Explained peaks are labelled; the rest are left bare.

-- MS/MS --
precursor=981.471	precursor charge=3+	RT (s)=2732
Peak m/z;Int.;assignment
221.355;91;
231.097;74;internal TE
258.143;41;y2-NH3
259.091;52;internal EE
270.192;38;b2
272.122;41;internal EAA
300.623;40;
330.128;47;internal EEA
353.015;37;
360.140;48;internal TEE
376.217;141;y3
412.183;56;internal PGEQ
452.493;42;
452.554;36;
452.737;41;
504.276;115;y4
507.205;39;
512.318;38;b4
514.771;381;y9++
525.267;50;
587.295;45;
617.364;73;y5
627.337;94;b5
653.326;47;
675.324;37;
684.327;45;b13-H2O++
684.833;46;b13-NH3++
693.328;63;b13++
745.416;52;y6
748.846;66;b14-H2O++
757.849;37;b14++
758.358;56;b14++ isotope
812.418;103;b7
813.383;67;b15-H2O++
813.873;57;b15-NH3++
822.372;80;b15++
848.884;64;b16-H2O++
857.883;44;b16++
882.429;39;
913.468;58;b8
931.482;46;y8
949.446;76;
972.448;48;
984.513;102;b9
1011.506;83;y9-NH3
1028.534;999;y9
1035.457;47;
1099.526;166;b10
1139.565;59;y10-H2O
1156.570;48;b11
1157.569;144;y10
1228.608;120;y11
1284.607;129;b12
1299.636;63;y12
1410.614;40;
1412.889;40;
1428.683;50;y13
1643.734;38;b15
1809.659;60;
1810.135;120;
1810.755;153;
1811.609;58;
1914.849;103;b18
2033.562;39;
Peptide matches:
* IRLEDGQTADGQTEEAAEPGEQLQTQK (confidence 0.99)
Modified residues: none | Chemical formula: C120H196N36O50 | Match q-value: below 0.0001 | Source protein: tRNA-dihydrouridine(47) synthase [NAD(P)(+)]-like (DUS3L, Q96G46) | Organism: Homo sapiens | Order not shown by the fragments: I1-R2, L3-E4, G6-Q7, G20-E21, T25-K27

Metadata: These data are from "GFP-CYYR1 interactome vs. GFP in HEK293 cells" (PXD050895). The biological source of the sample is Homo sapiens. Sample details: strain: HEK293; material: cell lysate; extract: GFP-Trap affinity pull-down. Digestion: trypsin. Instrument = Q Exactive HF-X; fragmentation = HCD.